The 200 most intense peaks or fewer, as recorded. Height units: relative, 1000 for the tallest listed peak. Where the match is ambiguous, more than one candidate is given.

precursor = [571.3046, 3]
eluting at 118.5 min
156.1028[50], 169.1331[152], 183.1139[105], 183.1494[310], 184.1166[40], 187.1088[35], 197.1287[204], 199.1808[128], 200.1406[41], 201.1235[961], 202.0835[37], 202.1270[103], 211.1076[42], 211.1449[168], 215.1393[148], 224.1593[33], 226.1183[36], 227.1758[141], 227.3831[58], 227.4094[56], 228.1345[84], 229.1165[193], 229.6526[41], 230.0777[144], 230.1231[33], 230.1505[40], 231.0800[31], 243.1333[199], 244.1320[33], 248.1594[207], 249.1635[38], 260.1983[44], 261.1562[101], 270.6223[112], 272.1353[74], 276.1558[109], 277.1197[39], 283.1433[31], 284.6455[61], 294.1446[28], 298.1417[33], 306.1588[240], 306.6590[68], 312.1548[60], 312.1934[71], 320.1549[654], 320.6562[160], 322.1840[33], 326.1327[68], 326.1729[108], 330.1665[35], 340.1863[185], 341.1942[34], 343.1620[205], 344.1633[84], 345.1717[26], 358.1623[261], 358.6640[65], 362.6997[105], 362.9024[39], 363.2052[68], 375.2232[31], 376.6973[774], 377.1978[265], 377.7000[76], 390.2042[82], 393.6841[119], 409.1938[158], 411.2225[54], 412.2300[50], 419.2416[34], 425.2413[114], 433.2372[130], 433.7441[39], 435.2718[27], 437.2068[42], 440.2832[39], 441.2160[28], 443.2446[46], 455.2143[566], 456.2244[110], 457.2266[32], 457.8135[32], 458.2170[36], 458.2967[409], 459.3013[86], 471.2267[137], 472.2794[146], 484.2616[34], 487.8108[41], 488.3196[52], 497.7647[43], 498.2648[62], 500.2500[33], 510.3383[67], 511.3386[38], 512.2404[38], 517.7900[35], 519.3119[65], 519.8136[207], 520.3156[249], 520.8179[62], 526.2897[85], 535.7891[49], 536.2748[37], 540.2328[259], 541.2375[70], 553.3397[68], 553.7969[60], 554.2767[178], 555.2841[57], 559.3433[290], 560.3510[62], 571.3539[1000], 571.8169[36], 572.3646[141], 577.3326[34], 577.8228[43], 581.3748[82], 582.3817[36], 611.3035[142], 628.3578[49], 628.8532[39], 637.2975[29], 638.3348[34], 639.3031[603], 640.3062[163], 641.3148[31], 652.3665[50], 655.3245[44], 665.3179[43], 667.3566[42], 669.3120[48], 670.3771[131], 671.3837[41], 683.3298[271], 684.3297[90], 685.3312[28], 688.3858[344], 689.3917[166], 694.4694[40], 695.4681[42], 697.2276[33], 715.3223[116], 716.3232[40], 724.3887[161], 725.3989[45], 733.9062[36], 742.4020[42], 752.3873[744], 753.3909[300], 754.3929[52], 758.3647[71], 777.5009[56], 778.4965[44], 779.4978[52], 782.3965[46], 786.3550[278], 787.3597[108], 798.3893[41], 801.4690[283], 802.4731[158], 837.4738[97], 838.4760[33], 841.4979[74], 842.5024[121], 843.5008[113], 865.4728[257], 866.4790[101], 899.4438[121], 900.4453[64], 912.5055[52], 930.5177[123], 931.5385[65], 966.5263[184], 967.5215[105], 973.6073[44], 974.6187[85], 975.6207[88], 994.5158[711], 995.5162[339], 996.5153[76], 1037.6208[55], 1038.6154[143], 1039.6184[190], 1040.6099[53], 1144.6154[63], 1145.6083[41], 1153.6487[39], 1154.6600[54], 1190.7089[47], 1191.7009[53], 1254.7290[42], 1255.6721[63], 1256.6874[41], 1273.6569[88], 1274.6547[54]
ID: DLPLEDVEIETPITK
Match confidence: almost certain
Modifications: none
Formula: C76H126N16O28
Precursor error: -0.5 ppm
Matched intensity: 25%
Bond coverage: 11 of 14
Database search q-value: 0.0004
Protein match: Uracil phosphoribosyltransferase (upp, Q97RQ3)
Neutral mass: 1710.892 Da
Fragment matches:
m/z 201.1235: a2+
m/z 202.1270: a2+ isotope
m/z 211.1076: b2-H2O+
m/z 229.1165: b2+
m/z 229.6526: y4++
m/z 230.1505: y2-H2O+
m/z 248.1594: y2+
m/z 249.1635: y2+ isotope
m/z 312.1934: internal TPI
m/z 326.1729: b3+
m/z 340.1863: internal PLE
m/z 358.1623: internal LED
m/z 440.2832: y4-H2O+
m/z 455.2143: internal PLED
m/z 457.2266: internal LEDV
m/z 458.2967: y4+
m/z 459.3013: y4+ isotope
m/z 559.3433: y5+
m/z 560.3510: y5+ isotope
m/z 665.3179: b6-H2O+
m/z 670.3771: y6-H2O+
m/z 671.3837: y6-H2O+ isotope
m/z 683.3298: b6+
m/z 684.3297: b6+ isotope
m/z 685.3312: b6+ 2nd isotope
m/z 688.3858: y6+
m/z 689.3917: y6+ isotope
m/z 742.4020: y13++
m/z 782.3965: b7+
m/z 801.4690: y7+
m/z 802.4731: y7+ isotope
m/z 912.5055: y8-H2O+
m/z 930.5177: y8+
m/z 1144.6154: y10+
m/z 1273.6569: y11+
m/z 1274.6547: y11+ isotope
Likely co-fragmented peptide: INDLTDPVM[Oxidation]LAHLLK (3+), giving b2+ 228.1345, y2+ 260.1983, b3+ 343.1620, y4+ 510.3383, y5+ 581.3748, y7+ 841.4979, y9+ 1037.6208

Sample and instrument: The sample comes from Streptococcus pneumoniae D39. The sample: strain: D39; material: cell lysate; medium: C+Y medium; time: exponential phase (OD600 0.2); extract: GFP-Trap pull-down. Digestion enzyme: trypsin. These spectra were measured on Orbitrap Exploris 480.